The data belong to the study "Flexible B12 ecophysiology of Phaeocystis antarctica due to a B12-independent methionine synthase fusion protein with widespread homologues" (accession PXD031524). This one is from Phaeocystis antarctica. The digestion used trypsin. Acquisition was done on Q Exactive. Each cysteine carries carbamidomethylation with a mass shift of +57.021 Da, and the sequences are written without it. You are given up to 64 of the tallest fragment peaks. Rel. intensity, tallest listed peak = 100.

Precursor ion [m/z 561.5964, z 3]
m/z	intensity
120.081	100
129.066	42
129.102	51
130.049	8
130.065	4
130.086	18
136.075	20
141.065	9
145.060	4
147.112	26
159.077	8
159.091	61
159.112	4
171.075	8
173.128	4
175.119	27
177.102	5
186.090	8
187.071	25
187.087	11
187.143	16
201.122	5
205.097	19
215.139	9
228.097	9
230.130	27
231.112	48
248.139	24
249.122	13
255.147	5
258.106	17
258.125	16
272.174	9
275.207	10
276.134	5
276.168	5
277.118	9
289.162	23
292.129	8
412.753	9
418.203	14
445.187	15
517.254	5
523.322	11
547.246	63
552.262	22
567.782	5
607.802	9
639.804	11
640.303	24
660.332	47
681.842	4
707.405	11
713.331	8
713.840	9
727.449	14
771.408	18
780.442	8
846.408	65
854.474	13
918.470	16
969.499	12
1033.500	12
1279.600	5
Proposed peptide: AGEFGSTDFTM[Oxidation]TFKK
Probability: 99%
Error: +0.9 ppm
Matched intensity: 35%
Cleavages seen: 10 of 14
Observed mass: 1681.767 Da
Order not shown by the fragments: A1-G2, G5-S6, T10-M11, T12-F13
Fragment matches:
120.081	100	immonium F
129.066	42	b2
129.102	51	y1-18
130.049	8	?
130.065	4	?
130.086	18	y1-17
136.075	20	?
141.065	9	?
145.060	4	?
147.112	26	y1
159.077	8	?
159.091	61	?
159.112	4	?
171.075	8	?
173.128	4	?
175.119	27	?
177.102	5	?
186.090	8	?
187.071	25	?
187.087	11	?
187.143	16	?
201.122	5	?
205.097	19	?
215.139	9	?
228.097	9	?
230.130	27	?
231.112	48	?
248.139	24	?
249.122	13	?
255.147	5	?
258.106	17	b3
258.125	16	?
272.174	9	?
275.207	10	y2
276.134	5	?
276.168	5	?
277.118	9	?
289.162	23	?
292.129	8	int FGS
412.753	9	?
418.203	14	?
445.187	15	?
517.254	5	y8(2+)
523.322	11	y4
547.246	63	?
552.262	22	?
567.782	5	y9(2+)
607.802	9	y11-64(2+)
639.804	11	y11(2+)
640.303	24	?
660.332	47	?
681.842	4	?
707.405	11	y6-64
713.331	8	y12(2+)
713.840	9	?
727.449	14	?
771.408	18	y6
780.442	8	?
846.408	65	?
854.474	13	y7-64
918.470	16	y7
969.499	12	y8-64
1033.500	12	y8
1279.600	5	?